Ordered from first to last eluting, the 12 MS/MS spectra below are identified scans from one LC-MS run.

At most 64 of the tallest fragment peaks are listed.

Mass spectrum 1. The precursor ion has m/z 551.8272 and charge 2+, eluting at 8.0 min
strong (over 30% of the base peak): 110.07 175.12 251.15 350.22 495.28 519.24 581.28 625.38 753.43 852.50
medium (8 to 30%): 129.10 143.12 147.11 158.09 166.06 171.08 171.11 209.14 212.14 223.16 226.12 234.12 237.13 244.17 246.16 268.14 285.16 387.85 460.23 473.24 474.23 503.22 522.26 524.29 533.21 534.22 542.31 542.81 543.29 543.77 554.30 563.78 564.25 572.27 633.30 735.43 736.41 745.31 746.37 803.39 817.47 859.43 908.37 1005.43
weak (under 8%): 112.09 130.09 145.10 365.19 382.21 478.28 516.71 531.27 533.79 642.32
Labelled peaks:
| m/z | ion |
|---|---|
| 147.11 | y(1)+ |
| 244.17 | y(2)+ |
| 625.38 | y(5)+ |
| 753.43 | y(6)+ |
| 852.50 | y(7)+ |
| 495.28 | y(8)++ |
| 251.15 | b(2)+ |
| 350.22 | b(3)+ |
| 478.28 | b(4)+ |
| 129.10 | y(1)-H2O+ |
| 130.09 | y(1)-NH3+ |
| 736.41 | y(6)-NH3+ |
| 223.16 | a(2)+ |
| 209.14 | internal-HV-CO |
| 226.12 | internal-QP |
| 237.13 | internal-HV |
| 285.16 | internal-QR |
| 365.19 | internal-HVQ |
| 110.07 | immonium H |
| 112.09 | immonium R-NH3 |
Best match: LHVQPQRPK
Estimated confidence: 99%
Precursor error: -0.8 ppm; Matched intensity: 48%; Bond coverage: 6 of 8; Neutral mass: 1101.640 Da; Residues whose order the peaks leave open: P5-R7

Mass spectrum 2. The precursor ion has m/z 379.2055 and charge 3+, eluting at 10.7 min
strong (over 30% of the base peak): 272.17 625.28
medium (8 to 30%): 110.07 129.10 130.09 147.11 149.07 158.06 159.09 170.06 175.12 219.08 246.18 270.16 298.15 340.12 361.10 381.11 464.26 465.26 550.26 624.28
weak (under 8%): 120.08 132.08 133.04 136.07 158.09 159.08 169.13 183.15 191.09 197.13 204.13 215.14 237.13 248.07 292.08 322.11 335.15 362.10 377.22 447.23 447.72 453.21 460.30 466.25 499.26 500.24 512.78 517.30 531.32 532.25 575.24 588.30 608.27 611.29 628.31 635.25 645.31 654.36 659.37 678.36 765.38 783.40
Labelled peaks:
| m/z | ion |
|---|---|
| 175.12 | y(1)+ |
| 272.17 | y(2)+ |
| 611.29 | y(5)+ |
| 158.09 | b(2)++ |
| 466.25 | y(8)-H2O++ |
| 298.15 | b(2)-NH3+ |
| 322.11 | internal-HSD-H2O |
| 340.12 | internal-HSD |
| 453.21 | internal-LHSD |
| 550.26 | internal-PLHSD |
| 110.07 | immonium H |
| 159.09 | immonium W |
Best match: WKPLHSDPR
Estimated confidence: 90%
Precursor error: +1.1 ppm; Matched intensity: 36%; Bond coverage: 4 of 8; Neutral mass: 1134.595 Da; Residues whose order the peaks leave open: W1-K2, P3-L4, H5-D7

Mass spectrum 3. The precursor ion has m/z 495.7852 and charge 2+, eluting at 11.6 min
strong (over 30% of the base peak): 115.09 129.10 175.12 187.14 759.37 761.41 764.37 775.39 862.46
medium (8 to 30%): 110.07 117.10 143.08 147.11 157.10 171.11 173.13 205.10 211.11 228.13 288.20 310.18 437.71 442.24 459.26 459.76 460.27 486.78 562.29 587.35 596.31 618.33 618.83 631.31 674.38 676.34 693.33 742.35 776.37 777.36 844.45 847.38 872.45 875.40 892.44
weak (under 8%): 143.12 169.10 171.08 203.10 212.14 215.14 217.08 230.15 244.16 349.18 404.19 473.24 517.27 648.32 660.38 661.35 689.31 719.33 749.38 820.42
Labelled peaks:
| m/z | ion |
|---|---|
| 175.12 | y(1)+ |
| 288.20 | y(2)+ |
| 587.35 | y(5)+ |
| 674.38 | y(6)+ |
| 761.41 | y(7)+ |
| 862.46 | y(8)+ |
| 230.15 | b(2)+ |
| 844.45 | y(8)-H2O+ |
| 212.14 | b(2)-H2O+ |
| 486.78 | precursor-H2O++ |
Best match: KTSSGLELR
Estimated confidence: 99%
Precursor error: +5.3 ppm; Matched intensity: 26%; Bond coverage: 6 of 8; Neutral mass: 989.556 Da; Residues whose order the peaks leave open: G5-E7
Likely also present: VQAMNVSSR (2+, m/z 496.25): b(2)+ 228.13, y(3)+ 349.18, y(5)+ 562.29, y(6)+ 693.33, y(7)+ 764.37

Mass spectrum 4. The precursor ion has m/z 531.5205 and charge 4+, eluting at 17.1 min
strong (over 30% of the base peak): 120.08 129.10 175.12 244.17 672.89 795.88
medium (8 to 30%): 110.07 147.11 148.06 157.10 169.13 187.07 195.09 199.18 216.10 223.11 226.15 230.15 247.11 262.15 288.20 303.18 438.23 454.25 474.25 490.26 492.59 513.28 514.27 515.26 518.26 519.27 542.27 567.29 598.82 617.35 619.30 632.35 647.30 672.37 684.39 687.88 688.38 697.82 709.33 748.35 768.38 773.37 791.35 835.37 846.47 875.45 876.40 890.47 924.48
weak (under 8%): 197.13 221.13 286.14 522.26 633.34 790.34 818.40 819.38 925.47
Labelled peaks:
| m/z | ion |
|---|---|
| 147.11 | y(1)+ |
| 244.17 | y(2)+ |
| 890.47 | y(7)+ |
| 697.82 | y(12)++ |
| 795.88 | y(14)++ |
| 157.10 | b(2)+ |
| 226.15 | y(2)-H2O+ |
| 129.10 | a(2)+ |
| 647.30 | internal-PHQHF |
| 110.07 | immonium H |
| 120.08 | immonium F |
Best match: GVFTKPVDSSSQPHQHFPK
Estimated confidence: 90%
Precursor error: -3.1 ppm; Matched intensity: 32%; Bond coverage: 6 of 18; Neutral mass: 2122.053 Da; Residues whose order the peaks leave open: G1-V2, F3-K5, P6-V7, D8-Q12, P13-F17

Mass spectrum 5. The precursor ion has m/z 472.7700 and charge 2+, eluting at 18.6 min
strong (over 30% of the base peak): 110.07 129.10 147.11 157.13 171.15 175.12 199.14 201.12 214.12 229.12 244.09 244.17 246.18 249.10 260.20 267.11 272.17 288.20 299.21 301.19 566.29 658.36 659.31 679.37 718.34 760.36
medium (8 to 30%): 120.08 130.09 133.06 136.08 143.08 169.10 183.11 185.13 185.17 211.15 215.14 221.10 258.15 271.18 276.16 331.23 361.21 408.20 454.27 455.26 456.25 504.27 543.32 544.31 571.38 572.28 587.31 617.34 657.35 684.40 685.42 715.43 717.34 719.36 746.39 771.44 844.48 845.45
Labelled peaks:
| m/z | ion |
|---|---|
| 147.11 | y(1)+ |
| 276.16 | y(2)+ |
| 504.27 | y(4)+ |
| 617.34 | y(5)+ |
| 746.39 | y(6)+ |
| 845.45 | y(7)+ |
| 199.14 | b(2)+ |
| 129.10 | y(1)-H2O+ |
| 130.09 | y(1)-NH3+ |
| 258.15 | y(2)-H2O+ |
| 171.15 | a(2)+ |
Best match: VVEIVEEK
Estimated confidence: 90%
Precursor error: +3.0 ppm; Matched intensity: 17%; Bond coverage: 6 of 7; Neutral mass: 943.525 Da; Residues whose order the peaks leave open: V5-E6

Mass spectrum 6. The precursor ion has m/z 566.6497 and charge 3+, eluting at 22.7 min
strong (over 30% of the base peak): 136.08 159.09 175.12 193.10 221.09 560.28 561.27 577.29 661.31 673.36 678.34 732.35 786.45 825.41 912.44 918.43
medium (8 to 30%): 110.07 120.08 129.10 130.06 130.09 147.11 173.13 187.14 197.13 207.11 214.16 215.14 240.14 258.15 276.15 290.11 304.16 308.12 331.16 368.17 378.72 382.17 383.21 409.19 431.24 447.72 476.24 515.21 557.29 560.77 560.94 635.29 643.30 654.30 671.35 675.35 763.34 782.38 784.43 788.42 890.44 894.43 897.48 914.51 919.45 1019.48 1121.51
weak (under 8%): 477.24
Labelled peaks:
| m/z | ion |
|---|---|
| 175.12 | y(1)+ |
| 431.24 | y(3)+ |
| 560.28 | y(4)+ |
| 673.36 | y(5)+ |
| 786.45 | y(6)+ |
| 914.51 | y(7)+ |
| 671.35 | b(5)+ |
| 784.43 | b(6)+ |
| 897.48 | y(7)-NH3+ |
Best match: RKQEELQLLEQQR
Estimated confidence: 90%
Precursor error: +3.1 ppm; Matched intensity: 13%; Bond coverage: 7 of 12; Neutral mass: 1696.927 Da; Residues whose order the peaks leave open: R1-E5
Likely also present: GYSFTTTAER (2+, m/z 566.76): b(2)+ 221.09, y(2)+ 304.16, b(3)+ 308.12, y(4)+ 476.24, y(5)+ 577.29, y(6)+ 678.34, y(7)+ 825.41, y(8)+ 912.44

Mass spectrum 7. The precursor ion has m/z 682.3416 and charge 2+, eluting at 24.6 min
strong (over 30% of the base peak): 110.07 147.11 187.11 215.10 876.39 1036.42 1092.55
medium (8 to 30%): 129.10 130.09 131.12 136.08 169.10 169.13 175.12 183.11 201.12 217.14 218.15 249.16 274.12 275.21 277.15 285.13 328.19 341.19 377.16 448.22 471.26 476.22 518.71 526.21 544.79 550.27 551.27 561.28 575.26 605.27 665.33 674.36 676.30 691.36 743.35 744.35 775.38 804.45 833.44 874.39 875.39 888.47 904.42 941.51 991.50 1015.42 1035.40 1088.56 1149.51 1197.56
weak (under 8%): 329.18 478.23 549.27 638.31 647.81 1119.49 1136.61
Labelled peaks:
| m/z | ion |
|---|---|
| 147.11 | y(1)+ |
| 218.15 | y(2)+ |
| 888.47 | y(8)+ |
| 377.16 | b(3)+ |
| 476.22 | b(4)+ |
| 605.27 | b(5)+ |
| 676.30 | b(6)+ |
| 775.38 | b(7)+ |
| 904.42 | b(8)+ |
| 129.10 | y(1)-H2O+ |
| 130.09 | y(1)-NH3+ |
| 201.12 | y(2)-NH3+ |
| 329.18 | y(3)-H2O+ |
| 110.07 | immonium H |
Best match: (-17.03)-QQHVEAVELEAK
Estimated confidence: 99%
Precursor error: -6.8 ppm; Matched intensity: 25%; Bond coverage: 8 of 11; Neutral mass: 1362.669 Da; Residues whose order the peaks leave open: Q1-H3, L9-E10
Likely also present: DVLC(+57.02)MGHAEMAK (2+, m/z 681.30): b(2)+ 215.10, b(3)+ 328.19, y(4)+ 478.23, y(5)+ 549.27, y(7)+ 743.35, y(8)+ 874.39

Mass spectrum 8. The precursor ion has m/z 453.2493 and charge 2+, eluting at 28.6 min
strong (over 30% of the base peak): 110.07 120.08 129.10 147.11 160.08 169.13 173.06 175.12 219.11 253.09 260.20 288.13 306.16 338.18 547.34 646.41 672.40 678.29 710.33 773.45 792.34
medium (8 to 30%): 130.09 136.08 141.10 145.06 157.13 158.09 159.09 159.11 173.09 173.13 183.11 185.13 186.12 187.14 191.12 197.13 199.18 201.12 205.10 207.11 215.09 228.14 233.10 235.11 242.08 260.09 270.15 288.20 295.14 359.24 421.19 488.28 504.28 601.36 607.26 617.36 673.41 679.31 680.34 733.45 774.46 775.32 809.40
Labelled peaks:
| m/z | ion |
|---|---|
| 147.11 | y(1)+ |
| 260.20 | y(2)+ |
| 547.34 | y(5)+ |
| 646.41 | y(6)+ |
| 733.45 | y(7)+ |
| 173.06 | b(2)+ |
| 260.09 | b(3)+ |
| 129.10 | y(1)-H2O+ |
| 130.09 | y(1)-NH3+ |
| 773.45 | y(8)-NH3+ |
| 242.08 | b(3)-H2O+ |
| 145.06 | a(2)+ |
Best match: DGSVSSLLK
Estimated confidence: 99%
Precursor error: -2.8 ppm; Matched intensity: 21%; Bond coverage: 5 of 8; Neutral mass: 904.484 Da; Residues whose order the peaks leave open: D1-G2, S5-L7

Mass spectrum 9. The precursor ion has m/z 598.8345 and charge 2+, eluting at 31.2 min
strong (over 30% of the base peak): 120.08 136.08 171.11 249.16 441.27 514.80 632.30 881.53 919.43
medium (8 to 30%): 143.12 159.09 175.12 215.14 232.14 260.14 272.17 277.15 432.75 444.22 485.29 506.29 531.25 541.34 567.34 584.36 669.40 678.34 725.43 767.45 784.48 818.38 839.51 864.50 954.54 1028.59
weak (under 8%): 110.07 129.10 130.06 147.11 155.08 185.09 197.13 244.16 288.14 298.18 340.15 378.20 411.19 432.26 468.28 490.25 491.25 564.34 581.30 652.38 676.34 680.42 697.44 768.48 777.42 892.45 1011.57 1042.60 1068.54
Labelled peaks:
| m/z | ion |
|---|---|
| 175.12 | y(1)+ |
| 541.34 | y(5)+ |
| 669.40 | y(6)+ |
| 768.48 | y(7)+ |
| 839.51 | y(8)+ |
| 954.54 | y(9)+ |
| 652.38 | y(6)-NH3+ |
| 340.15 | b(3)-H2O+ |
| 411.19 | b(4)-H2O+ |
| 892.45 | b(9)-NH3+ |
| 215.14 | a(2)+ |
Best match: ELDAVQPGVLR
Estimated confidence: 90%
Precursor error: -1.4 ppm; Matched intensity: 12%; Bond coverage: 6 of 10; Neutral mass: 1195.654 Da; Residues whose order the peaks leave open: E1-L2, P7-L10
Likely also present: LYTWTSPDGR (2+, m/z 598.29): y(2)+ 232.14, b(2)+ 277.15, b(3)+ 378.20, y(4)+ 444.22, y(5)+ 531.25, y(6)+ 632.30, y(7)+ 818.38, y(8)+ 919.43

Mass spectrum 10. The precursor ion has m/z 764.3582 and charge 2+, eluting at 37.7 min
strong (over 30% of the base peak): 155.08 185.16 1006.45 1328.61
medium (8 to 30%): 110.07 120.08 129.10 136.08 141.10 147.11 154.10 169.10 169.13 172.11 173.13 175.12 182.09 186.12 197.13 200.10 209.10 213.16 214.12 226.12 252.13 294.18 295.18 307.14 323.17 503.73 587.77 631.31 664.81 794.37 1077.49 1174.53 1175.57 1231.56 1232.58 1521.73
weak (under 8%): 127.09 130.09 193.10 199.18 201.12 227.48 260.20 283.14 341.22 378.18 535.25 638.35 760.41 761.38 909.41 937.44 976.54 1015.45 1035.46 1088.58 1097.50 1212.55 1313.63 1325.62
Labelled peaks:
| m/z | ion |
|---|---|
| 147.11 | y(1)+ |
| 294.18 | y(2)+ |
| 631.31 | y(5)+ |
| 794.37 | y(6)+ |
| 1006.45 | y(8)+ |
| 503.73 | y(8)++ |
| 1077.49 | y(9)+ |
| 1174.53 | y(10)+ |
| 587.77 | y(10)++ |
| 1231.56 | y(11)+ |
| 1328.61 | y(12)+ |
| 664.81 | y(12)++ |
| 200.10 | b(2)+ |
| 129.10 | y(1)-H2O+ |
| 130.09 | y(1)-NH3+ |
| 182.09 | b(2)-H2O+ |
| 172.11 | a(2)+ |
| 127.09 | internal-PG-CO |
| 141.10 | internal-AP-CO |
| 155.08 | internal-PG |
| 169.10 | internal-AP |
| 226.12 | internal-APG |
| 252.13 | internal-PGP |
| 323.17 | internal-APGP |
| 535.25 | internal-PGPAPD |
| 120.08 | immonium F |
| 136.08 | immonium Y |
Best match: QAPGPAPDYSSYFK
Estimated confidence: 99%
Precursor error: -1.5 ppm; Matched intensity: 60%; Bond coverage: 9 of 13; Neutral mass: 1526.702 Da; Residues whose order the peaks leave open: Q1-A2, P7-D8, S10-Y12

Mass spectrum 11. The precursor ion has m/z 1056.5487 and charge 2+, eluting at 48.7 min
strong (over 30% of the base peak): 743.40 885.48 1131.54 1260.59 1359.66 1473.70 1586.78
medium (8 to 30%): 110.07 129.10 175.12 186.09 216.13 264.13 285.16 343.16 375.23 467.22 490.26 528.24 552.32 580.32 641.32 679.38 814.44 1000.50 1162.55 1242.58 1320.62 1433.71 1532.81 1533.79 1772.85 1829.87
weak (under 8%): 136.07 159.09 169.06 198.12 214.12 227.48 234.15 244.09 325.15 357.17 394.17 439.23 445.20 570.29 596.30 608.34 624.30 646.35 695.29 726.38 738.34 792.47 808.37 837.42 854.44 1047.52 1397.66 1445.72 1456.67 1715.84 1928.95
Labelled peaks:
| m/z | ion |
|---|---|
| 234.15 | y(2)+ |
| 394.17 | y(3)+ |
| 695.29 | y(5)+ |
| 808.37 | y(6)+ |
| 1162.55 | y(10)+ |
| 1320.62 | y(12)+ |
| 1433.71 | y(13)+ |
| 467.22 | b(4)+ |
| 580.32 | b(5)+ |
| 679.38 | b(6)+ |
| 792.47 | b(7)+ |
| 1532.81 | b(15)+ |
| 129.10 | y(1)-H2O+ |
| 216.13 | y(2)-H2O+ |
| 814.44 | y(15)-H2O++ |
| 439.23 | a(4)+ |
| 552.32 | a(5)+ |
| 357.17 | internal-TPGT |
| 110.07 | immonium H |
| 159.09 | immonium W |
Best match: ISEHIVIGTPGTVLDWC(+57.02)SK
Estimated confidence: 99%
Precursor error: +5.1 ppm; Matched intensity: 25%; Bond coverage: 10 of 18; Neutral mass: 2111.083 Da; Residues whose order the peaks leave open: I1-H4, G8-T9, P10-V13, S18-K19
Likely also present: GQVGGEINVEMDAAPGVDLSR (2+, m/z 1057.51): y(1)+ 175.12, b(2)+ 186.09, b(3)+ 285.16, y(3)+ 375.23, y(4)+ 490.26, b(6)+ 528.24, b(7)+ 641.32, y(6)+ 646.35, y(7)+ 743.40, b(9)+ 854.44, y(9)+ 885.48, y(10)+ 1000.50, y(11)+ 1131.54, y(12)+ 1260.59, y(13)+ 1359.66, y(14)+ 1473.70, y(15)+ 1586.78, y(17)+ 1772.85, y(18)+ 1829.87

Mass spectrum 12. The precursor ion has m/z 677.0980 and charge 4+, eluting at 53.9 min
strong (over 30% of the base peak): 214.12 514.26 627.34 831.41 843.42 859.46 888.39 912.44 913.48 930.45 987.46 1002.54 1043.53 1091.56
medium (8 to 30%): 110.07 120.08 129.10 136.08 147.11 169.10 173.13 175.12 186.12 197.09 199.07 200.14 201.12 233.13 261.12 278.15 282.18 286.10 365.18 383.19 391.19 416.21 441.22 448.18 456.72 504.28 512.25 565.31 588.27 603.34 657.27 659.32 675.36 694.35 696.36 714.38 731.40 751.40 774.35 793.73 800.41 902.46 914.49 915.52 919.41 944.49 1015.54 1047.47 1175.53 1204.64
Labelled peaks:
| m/z | ion |
|---|---|
| 175.12 | y(1)+ |
| 565.31 | y(4)+ |
| 694.35 | y(5)+ |
| 831.41 | y(6)+ |
| 416.21 | y(6)++ |
| 944.49 | y(7)+ |
| 1091.56 | y(8)+ |
| 1204.64 | y(9)+ |
| 793.73 | y(18)+++ |
| 214.12 | b(2)+ |
| 197.09 | b(2)-NH3+ |
| 186.12 | a(2)+ |
| 902.46 | precursor+++ |
| 391.19 | internal-YVQ |
| 110.07 | immonium H |
| 120.08 | immonium F |
| 136.08 | immonium Y |
Best match: VNLPYMQHYVQQIFIHENYIR
Estimated confidence: 90%
Precursor error: +1.7 ppm; Matched intensity: 28%; Bond coverage: 9 of 20; Neutral mass: 2704.363 Da; Residues whose order the peaks leave open: V1-N2, P4-Q12, N18-I20

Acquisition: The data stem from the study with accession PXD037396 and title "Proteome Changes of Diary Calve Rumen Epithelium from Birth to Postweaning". Sample: Bos taurus. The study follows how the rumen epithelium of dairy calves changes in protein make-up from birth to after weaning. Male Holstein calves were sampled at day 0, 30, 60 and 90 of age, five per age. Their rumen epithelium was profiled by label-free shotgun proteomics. Recorded for this sample: strain: Holstein; material: rumen epithelium. The digest was prepared with trypsin. Tandem mass spectra were obtained on Q Exactive HF by means of HCD fragmentation.